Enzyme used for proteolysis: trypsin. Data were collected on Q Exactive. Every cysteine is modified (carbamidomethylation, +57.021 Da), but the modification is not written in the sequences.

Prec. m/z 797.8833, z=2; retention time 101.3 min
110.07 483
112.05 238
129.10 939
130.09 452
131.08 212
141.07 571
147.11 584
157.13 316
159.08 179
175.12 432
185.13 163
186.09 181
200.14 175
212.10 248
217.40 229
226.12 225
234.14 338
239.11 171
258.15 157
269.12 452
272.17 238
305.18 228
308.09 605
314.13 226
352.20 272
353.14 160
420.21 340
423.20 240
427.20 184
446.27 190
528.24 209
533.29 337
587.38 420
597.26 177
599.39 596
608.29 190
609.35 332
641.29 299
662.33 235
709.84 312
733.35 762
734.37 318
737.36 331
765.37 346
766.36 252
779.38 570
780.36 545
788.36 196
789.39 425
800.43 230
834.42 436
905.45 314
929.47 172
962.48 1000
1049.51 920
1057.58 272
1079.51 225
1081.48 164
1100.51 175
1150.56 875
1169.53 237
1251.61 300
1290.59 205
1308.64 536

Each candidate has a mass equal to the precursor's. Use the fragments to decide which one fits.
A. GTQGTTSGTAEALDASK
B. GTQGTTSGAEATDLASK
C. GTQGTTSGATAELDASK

Option C, GTQGTTSGATAELDASK.

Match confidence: firm
Identified fragments:
962.48  y10
129.10  y1-H2O
1049.51  y11
1150.56  y12
147.11  y1
141.07  b2-H2O
1308.64  y14
269.12  b3-H2O
130.09  y1-NH3
834.42  y8
420.21  y4
234.14  y2
533.29  y5
905.45  y9
709.84  y15-H2O++
1251.61  y13
662.33  y6
305.18  y3
131.08  a2
528.24  b6-H2O
1290.59  b14
427.20  b5-H2O
186.09  QG internal
159.08  b2